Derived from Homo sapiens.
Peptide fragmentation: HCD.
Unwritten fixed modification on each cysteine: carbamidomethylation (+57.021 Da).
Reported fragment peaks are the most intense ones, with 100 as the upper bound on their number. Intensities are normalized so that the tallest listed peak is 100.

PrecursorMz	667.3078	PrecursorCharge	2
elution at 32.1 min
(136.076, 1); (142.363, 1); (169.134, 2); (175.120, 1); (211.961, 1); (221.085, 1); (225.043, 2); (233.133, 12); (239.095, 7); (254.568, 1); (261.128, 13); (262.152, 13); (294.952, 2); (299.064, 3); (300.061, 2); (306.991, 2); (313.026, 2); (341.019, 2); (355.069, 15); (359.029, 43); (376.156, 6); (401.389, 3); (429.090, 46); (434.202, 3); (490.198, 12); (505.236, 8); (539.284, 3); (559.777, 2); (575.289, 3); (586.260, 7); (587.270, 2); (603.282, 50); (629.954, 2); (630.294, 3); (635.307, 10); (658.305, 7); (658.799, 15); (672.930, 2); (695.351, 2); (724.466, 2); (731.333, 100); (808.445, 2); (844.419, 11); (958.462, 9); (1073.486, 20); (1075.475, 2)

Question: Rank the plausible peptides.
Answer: M[+15.9949]LDNLPEAGDSR [confident]

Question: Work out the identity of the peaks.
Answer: 175.12 (y1), 233.13 (a2), 261.13 (b2), 262.15 (y2), 376.16 (b3), 434.20 (y4), 490.20 (b4), 505.24 (y5), 539.28 (b5-64), 575.29 (a5), 586.26 (b5-17), 603.28 (b5), 635.31 (precursor-64^2+), 658.31 (precursor-18^2+), 658.80 (precursor-17^2+), 731.33 (y7), 844.42 (y8), 958.46 (y9), 1073.49 (y10)

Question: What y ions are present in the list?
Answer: y1, y2, y4, y5, y7, y8, y9 and y10.

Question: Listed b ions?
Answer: b2, b3, b4 and b5.

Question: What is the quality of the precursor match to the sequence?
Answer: The m/z calculates to 667.3063, so the error is +2.3 ppm.